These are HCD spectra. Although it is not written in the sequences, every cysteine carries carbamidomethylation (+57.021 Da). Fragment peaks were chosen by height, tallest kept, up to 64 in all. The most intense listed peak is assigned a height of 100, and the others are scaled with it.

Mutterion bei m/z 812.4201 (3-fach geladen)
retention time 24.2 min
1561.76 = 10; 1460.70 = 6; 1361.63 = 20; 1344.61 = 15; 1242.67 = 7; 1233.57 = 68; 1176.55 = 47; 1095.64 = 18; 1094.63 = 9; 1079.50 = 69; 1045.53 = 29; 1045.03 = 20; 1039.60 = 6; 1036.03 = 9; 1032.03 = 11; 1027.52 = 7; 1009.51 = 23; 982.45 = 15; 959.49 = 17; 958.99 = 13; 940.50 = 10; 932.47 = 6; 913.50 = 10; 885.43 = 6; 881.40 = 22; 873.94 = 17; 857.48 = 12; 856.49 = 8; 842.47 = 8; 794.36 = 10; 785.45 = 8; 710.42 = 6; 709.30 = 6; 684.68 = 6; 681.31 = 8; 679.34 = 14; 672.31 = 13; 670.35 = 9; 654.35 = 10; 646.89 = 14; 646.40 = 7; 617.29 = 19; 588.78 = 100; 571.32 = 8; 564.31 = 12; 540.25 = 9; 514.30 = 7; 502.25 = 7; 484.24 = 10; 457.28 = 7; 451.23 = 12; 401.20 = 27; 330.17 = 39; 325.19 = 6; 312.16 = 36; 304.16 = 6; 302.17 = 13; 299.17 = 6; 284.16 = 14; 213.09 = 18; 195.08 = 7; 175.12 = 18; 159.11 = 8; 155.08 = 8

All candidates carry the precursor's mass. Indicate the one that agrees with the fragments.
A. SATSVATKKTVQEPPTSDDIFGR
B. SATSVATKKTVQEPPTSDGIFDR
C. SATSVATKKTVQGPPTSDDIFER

The answer is C. b and y ions that find a matching peak: 9 for A, 9 for B and 18 for C.

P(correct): 99%
Ions assigned:
* 155.08 = GP internal
* 175.12 = y1
* 304.16 = y2
* 451.23 = y3
* 457.28 = KTVQ internal
* 540.25 = y9^2+
* 564.31 = y4
* 588.78 = y10^2+
* 617.29 = y11^2+
* 672.31 = y12-H2O^2+
* 679.34 = y5
* 681.31 = y12^2+
* 794.36 = y6
* 856.49 = b9-H2O
* 857.48 = b9-NH3
* 881.40 = y7
* 982.45 = y8
* 1079.50 = y9
* 1176.55 = y10
* 1233.57 = y11
* 1242.67 = b13-NH3
* 1344.61 = y12-NH3
* 1361.63 = y12
* 1460.70 = y13
* 1561.76 = y14